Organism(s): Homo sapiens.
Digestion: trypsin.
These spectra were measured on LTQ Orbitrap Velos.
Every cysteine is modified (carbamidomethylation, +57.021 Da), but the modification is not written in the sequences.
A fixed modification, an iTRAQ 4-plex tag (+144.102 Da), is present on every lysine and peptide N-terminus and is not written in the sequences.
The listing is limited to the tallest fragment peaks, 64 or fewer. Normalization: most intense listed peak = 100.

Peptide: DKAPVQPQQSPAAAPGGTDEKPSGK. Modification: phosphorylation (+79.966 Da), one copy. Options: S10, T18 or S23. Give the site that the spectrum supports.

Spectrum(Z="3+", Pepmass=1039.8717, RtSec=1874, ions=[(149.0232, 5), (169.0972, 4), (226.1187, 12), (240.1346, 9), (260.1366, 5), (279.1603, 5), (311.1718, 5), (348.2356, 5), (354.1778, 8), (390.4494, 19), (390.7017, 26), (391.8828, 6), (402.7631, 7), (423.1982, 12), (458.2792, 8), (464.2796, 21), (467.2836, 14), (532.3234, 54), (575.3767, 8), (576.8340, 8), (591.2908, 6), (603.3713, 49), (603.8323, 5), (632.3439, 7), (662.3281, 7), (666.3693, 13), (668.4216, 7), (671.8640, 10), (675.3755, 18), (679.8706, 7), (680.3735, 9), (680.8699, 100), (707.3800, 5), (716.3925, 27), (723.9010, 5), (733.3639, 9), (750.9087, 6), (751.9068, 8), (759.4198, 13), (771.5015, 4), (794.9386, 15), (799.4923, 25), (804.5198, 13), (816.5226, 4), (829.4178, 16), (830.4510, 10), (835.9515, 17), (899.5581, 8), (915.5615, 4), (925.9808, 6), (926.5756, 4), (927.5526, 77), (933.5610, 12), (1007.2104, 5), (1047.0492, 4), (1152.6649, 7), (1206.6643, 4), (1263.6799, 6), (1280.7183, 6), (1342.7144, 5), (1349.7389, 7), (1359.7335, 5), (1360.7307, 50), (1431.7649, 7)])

The site is S10, and the peptide is written DKAPVQPQQS[Phospho]PAAAPGGTDEKPSGK. y11²⁺ at 680.8699, y12²⁺ at 716.3925 and y11 at 1360.7307 can be matched with the modification on S10, but not with it on T18. Judged by y11²⁺ at 680.8699, y12²⁺ at 716.3925 and y11 at 1360.7307, the fit is to S10 and not to S23.

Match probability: 0.99
Annotated peaks: 348.2356 is y2 +GK, 804.5198 is y5 +KPS, 402.7631 is y5²⁺, 933.5610 is y6 +E, 467.2836 is y6²⁺, 1206.6643 is y9 +GTD, 603.8323 is y9²⁺, 1263.6799 is y10 +G, 632.3439 is y10²⁺, 1360.7307 is y11 +P, 680.8699 is y11²⁺, 1431.7649 is y12 +A, 716.3925 is y12²⁺, 751.9068 is y13²⁺ +A, 835.9515 is y15²⁺ +PA, 260.1366 is b1 +D, 603.3713 is b3 +KA, 799.4923 is b5 +PV, 927.5526 is b6 +Q, 464.2796 is b6²⁺, 1152.6649 is b8 +PQ, 576.8340 is b8²⁺, 1280.7183 is b9 +Q, 458.2792 is y6-H2O²⁺, 1342.7144 is y11-H2O, 671.8640 is y11-H2O²⁺, 707.3800 is y12-H2O²⁺, 1047.0492 is y19-H3PO4²⁺, 1349.7389 is b10-H3PO4, 675.3755 is b10-H3PO4²⁺, 723.9010 is b11-H3PO4²⁺, 759.4198 is b12-H3PO4²⁺, 794.9386 is b13-H3PO4²⁺, 830.4510 is b14-H3PO4²⁺, 575.3767 is a3, 771.5015 is a5, 899.5581 is a6, 1007.2104 is p-H3PO4³⁺, 169.0972 is AP internal, 226.1187 is QP internal, 240.1346 is PAA internal, 311.1718 is PAAA internal, 354.1778 is QPQ internal